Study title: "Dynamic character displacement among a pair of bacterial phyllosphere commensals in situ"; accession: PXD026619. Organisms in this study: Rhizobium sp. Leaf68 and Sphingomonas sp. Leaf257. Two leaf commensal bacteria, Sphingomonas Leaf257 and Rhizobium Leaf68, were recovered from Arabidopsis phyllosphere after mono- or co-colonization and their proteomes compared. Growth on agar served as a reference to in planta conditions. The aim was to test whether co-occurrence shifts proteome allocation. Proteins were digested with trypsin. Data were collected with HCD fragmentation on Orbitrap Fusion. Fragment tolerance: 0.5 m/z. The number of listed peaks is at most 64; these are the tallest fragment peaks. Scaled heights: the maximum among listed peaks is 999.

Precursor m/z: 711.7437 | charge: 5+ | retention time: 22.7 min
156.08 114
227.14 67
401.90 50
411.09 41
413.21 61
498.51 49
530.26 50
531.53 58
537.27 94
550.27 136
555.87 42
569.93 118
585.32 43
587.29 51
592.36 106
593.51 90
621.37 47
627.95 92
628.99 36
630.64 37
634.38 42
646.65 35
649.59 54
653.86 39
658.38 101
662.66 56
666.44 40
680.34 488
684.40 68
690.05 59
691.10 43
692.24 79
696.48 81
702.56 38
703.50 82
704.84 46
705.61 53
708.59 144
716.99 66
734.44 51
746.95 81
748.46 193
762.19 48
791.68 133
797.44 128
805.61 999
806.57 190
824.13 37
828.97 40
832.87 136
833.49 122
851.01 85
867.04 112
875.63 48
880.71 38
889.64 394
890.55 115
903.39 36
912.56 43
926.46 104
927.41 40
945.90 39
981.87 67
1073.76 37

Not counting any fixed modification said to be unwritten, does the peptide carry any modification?
No, none.

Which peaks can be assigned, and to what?
156.08 → y(1)
227.14 → y(2)
413.21 → y(4)
550.27 → y(5)
621.37 → y(6)
692.24 → y(7)
592.36 → y(11)^2
627.95 → y(12)^2
746.95 → y(14)^2
797.44 → y(15)^2
832.87 → y(16)^2
926.46 → b(9)
585.32 → b(11)^2
684.40 → b(13)^2
748.46 → b(15)^2
805.61 → b(16)^2
569.93 → b(17)^3
945.90 → b(19)^2
791.68 → b(24)^3
867.04 → b(26)^3
696.48 → y(13)^2 or a(7)
889.64 → y(17)^2 or b(18)^2
927.41 → b(9) isotope

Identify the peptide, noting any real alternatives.
IDRANPGSDSRPTAGNPALATTHAPEHQAAHGEAH
Probability: 0.99

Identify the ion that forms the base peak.
The peak at m/z 805.61 is the ion b(16)^2, which here means the first 16 residues (IDRANPGSDSRPTAGN), charge 2+.

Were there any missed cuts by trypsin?
1: after R3.

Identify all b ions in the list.
b9, b11, b13, b15, b16, b17, b19, b24 and b26.

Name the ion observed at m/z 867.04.
The ion at m/z 867.04 is b(26)^3, corresponding to the first 26 residues (IDRANPGSDSRPTAGNPALATTHAPE), charge 3+.